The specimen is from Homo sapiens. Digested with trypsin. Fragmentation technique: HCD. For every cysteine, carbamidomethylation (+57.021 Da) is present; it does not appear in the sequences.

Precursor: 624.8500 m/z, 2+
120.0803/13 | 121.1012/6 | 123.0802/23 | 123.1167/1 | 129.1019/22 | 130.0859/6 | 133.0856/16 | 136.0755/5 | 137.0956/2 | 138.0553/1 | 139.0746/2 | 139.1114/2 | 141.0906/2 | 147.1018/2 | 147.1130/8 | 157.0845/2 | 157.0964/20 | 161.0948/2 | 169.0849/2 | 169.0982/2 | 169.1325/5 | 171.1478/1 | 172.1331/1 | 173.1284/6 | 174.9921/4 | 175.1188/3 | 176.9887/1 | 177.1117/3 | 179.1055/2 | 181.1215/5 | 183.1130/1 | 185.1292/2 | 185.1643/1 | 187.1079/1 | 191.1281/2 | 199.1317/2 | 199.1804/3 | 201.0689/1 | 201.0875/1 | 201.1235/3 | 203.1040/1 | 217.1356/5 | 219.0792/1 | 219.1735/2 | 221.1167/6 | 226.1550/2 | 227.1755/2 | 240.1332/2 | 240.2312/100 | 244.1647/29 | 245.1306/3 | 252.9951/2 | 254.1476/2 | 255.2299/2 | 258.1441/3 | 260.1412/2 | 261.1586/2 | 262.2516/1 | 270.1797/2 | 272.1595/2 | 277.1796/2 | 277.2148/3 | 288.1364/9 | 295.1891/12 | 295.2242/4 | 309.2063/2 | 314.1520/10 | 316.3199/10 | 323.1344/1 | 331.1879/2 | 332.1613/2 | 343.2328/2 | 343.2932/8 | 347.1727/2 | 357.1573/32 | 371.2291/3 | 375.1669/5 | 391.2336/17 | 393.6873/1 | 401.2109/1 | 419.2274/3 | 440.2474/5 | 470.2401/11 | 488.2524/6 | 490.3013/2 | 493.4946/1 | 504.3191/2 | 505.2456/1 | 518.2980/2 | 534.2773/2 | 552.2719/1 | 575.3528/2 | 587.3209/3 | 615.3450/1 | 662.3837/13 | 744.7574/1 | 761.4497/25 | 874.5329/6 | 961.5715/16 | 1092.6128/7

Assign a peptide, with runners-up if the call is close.
(carb)-LMSIVSALFPK, confident

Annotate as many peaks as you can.
120.08 imm F | 129.10 a1 | 130.09 y1-17 | 147.11 y1 | 157.10 b1 | 169.10 int. VS-18 | 173.13 int. SI-28 | 183.11 int. SI-18 | 185.13 int. AL | 187.11 int. VS | 201.07 int. MS-18 | 201.12 int. SI | 219.08 int. MS | 226.16 y2-18 | 240.13 int. VSA-18 | 244.16 y2 | 254.15 int. SAL-18 | 258.14 int. VSA | 260.14 a2 | 261.16 int. LF | 272.16 int. SAL | 288.14 b2 | 314.15 int. MSI-18 | 332.16 int. MSI | 347.17 a3 | 357.16 b3-18 | 371.23 int. IVSA | 375.17 b3 | 391.23 y3 | 419.23 int. SALF | 470.24 b4-18 | 488.25 b4 | 504.32 y4 | 575.35 y5 | 587.32 b5 | 662.38 y6 | 761.45 y7 | 874.53 y8 | 961.57 y9 | 1092.61 y10

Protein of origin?
Protein furry homolog-like (FRYL, O94915), residues 382 to 392.

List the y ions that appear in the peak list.
y1, y2, y3, y4, y5, y6, y7, y8, y9 and y10.

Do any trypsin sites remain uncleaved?
No missed sites.

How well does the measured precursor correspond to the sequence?
The m/z should be 624.8547 in theory, so the error is -7.5 ppm.